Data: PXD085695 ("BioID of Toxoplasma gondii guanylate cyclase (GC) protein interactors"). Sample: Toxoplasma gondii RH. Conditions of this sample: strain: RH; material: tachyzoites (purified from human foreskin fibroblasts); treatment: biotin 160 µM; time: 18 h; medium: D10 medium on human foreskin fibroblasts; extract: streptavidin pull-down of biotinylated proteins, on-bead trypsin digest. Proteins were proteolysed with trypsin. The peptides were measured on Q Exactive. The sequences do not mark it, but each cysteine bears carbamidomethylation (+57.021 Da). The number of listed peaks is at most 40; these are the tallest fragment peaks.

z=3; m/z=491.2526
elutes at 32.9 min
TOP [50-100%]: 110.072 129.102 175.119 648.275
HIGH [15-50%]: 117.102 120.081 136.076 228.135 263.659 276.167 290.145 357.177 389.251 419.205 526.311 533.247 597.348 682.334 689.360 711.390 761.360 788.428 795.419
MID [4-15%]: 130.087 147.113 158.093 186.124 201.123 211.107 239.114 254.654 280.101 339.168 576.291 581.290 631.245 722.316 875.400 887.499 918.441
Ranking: {"RFDGGDLNAHTIR": 0.99}
Mods: none | Chemical formula: C62H98N22O20 | Theoretical neutral mass: 1470.7328 Da | Bond coverage: 8 of 12 | Source protein: RNA binding protein, putative (BN1205_107270, B9PZC9) | Position in protein: 356-368 | Precursor neutral mass: 1470.736 Da
Matched peaks: imm. H 110.072, imm. F 120.081, y1-NH3+ 158.093, y1+ 175.119, y3-H2O++ 186.124, internal-HT 239.114, y4-H2O++ 254.654, y4++ 263.659, y3+ 389.251, b3+ 419.205, y4+ 526.311, b5+ 533.247, y5+ 597.348, b6-NH3+ 631.245, b6+ 648.275, y6+ 711.390, b7+ 761.360, b8+ 875.400
Further peaks fit a co-eluting peptide: VQEVQVVGVKDDR, 3+, precursor 490.94. Ions: b2+ 228.135, y2+ 290.145, b3+ 357.177, y6+ 689.360, y7+ 788.428, y8+ 887.499